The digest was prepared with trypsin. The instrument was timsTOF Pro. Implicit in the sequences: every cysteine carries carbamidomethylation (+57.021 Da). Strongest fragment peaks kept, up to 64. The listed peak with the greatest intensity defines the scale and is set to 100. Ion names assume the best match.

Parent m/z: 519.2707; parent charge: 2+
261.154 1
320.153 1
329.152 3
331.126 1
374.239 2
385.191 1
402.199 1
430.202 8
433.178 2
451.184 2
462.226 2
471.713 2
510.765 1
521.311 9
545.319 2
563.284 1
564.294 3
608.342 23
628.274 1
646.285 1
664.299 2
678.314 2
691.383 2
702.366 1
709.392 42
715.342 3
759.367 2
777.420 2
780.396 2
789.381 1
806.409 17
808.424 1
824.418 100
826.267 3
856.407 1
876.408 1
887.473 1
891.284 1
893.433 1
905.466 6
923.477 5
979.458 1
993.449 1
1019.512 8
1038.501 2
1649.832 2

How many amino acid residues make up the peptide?
It contains 10 residues.

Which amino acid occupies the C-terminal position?
That is lysine (K).

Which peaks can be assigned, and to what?
261.15 -> y2, 374.24 -> y3, 521.31 -> y4, 608.34 -> y5, 709.39 -> y6, 824.42 -> y7, 923.48 -> y8, 329.15 -> b4, 664.30 -> b7, 691.38 -> y6-18, 806.41 -> y7-18, 905.47 -> y8-18, 646.29 -> b7-18, 759.37 -> b8-18, 451.18 -> int. DTSF

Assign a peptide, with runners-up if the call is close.
- GGVDTSFLNK | 99%

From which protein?
Acetyl-CoA carboxylase, biotin carboxylase subunit (L917_15081, W2KL63), residues 460 to 469; it is shared, with other genes numbering 1.

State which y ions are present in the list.
y2, y3, y4, y5, y6, y7 and y8.

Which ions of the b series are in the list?
b4 and b7.